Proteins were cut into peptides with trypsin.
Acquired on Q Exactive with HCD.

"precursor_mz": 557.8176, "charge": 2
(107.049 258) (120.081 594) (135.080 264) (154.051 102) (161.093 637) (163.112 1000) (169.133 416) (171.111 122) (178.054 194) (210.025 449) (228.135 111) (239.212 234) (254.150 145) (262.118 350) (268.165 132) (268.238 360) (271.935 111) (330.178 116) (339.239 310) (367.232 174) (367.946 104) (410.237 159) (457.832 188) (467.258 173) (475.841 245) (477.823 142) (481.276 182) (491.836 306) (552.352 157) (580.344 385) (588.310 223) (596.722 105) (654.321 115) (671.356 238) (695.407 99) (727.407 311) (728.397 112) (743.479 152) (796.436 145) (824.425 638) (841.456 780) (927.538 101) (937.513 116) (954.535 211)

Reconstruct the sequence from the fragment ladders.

In neutral form, the 2+ precursor at m/z 557.8176 has a mass of 1113.621 Da.

b ladder, starting at 1.007 for a proton, read from the N-terminus:
b2 171.111: +170.104 = perhaps A + V, or G + L/I (order unknown)
b3 268.165: +97.054 = P
b4 367.232: +99.067 = V
b? 481.276: +114.044 = perhaps N, or G + G
b? 580.344: +99.068 = V
b? 727.407: +147.063 = F
b? 841.456: +114.049 = N
b? 954.535: +113.079 = L/I
Going from the last b ion to the whole peptide (MH+ minus water): 142.08 = perhaps A + A

These singly charged ions give only part of the sequence: [gap 170.104]PV[gap 114.044]VFNL[gap 142.08]. L = Leu or Ile.

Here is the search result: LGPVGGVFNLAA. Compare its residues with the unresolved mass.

Gap 170.104 -> LG (170.106)
Gap 114.044 -> GG (114.043)
Gap 142.08 -> AA (142.074)
Whole peptide: calculated 1113.618 Da, measured 1113.621.

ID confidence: confident
Assignments: 161.093 -> y2, 171.111 -> b2, 268.165 -> b3, 367.232 -> b4, 481.276 -> b6, 580.344 -> b7, 727.407 -> b8, 841.456 -> b9, 954.535 -> b10, 824.425 -> b9-17, 937.513 -> b10-17, 339.239 -> a4, 552.352 -> a7, 254.150 -> internal GPV, 410.237 -> internal PVGGV, 120.081 -> F immonium